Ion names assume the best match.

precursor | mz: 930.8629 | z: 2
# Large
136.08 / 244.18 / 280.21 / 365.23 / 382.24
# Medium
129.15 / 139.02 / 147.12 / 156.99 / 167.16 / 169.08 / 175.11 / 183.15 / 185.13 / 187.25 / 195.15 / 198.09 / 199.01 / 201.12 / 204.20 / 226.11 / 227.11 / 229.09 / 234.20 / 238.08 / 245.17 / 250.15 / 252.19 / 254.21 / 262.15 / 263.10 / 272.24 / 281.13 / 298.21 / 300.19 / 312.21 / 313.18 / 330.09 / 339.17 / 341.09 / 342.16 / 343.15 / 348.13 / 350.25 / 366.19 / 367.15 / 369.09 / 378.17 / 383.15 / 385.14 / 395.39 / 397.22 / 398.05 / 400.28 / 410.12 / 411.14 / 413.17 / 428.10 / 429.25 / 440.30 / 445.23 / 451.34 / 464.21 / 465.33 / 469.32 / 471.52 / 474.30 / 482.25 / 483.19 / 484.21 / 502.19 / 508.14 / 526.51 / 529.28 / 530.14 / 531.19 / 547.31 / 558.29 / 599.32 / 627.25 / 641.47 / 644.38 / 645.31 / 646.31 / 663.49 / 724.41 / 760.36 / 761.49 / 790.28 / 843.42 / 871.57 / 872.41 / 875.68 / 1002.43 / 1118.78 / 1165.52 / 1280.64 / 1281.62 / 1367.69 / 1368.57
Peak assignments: 147.12: y1, 244.18: y2, 411.14: y3, 760.36: y6, 378.17: b3, 129.15: y1-18, 226.11: y2-18, 313.18: y3-98, 400.28: y4-98, 547.31: y5-98, 627.25: y5-18, 445.23: y8-98^2, 167.16: b2-98, 280.21: b3-98, 367.15: b4-98, 482.25: b5-98, 350.25: a3, 645.31: y5 or b6-98, 136.08: Imm-Y, 483.19: b5-98 M+1, 761.49: y6 M+1
Top candidate: S(ph)PLSDYMNLDFSS(ph)PK
Reliability: tentative, 55%
Alternatives: SPLSDY(ph)MNLDFSS(ph)PK (speculative, 20%); SPLS(ph)DYMNLDFSS(ph)PK (speculative, 20%)
The site of the modification is ambiguous.
Taxon: Mus musculus
Observed mass: 1859.711 Da

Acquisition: Sampled organism(s): Mus musculus. Spectra were acquired on Orbitrap Fusion Lumos. Low-resolution MS/MS; allow 0.5 m/z on fragment masses.